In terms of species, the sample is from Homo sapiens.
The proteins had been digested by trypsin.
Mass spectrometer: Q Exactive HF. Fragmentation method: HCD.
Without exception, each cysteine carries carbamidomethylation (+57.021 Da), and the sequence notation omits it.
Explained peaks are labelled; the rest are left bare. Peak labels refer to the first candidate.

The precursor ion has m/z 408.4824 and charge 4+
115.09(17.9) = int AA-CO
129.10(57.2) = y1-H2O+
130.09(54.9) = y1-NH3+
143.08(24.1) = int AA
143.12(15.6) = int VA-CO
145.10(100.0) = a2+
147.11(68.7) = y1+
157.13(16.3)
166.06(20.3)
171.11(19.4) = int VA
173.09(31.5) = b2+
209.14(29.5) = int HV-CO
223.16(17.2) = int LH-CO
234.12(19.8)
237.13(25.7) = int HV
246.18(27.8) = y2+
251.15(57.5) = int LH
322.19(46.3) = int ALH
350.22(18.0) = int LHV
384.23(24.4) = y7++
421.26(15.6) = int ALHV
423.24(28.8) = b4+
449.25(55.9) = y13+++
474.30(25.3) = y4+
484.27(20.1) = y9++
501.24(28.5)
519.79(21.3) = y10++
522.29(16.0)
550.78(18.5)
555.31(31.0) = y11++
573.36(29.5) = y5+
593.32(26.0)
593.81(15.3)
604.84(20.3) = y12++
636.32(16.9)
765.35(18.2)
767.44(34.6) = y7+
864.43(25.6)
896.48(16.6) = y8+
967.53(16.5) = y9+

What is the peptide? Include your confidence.
TALHVAAAEGHVEVVK [almost certain]

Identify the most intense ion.
The signal at m/z 145.10 corresponds to a2+, namely the first 2 residues (TA), charge 1+, minus CO.

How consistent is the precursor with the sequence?
By calculation the m/z is 408.4782, which means an error of +10.2 ppm.

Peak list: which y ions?
y1, y2, y4, y5, y7, y8, y9, y10, y11, y12 and y13.

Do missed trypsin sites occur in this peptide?
Missed sites: 0.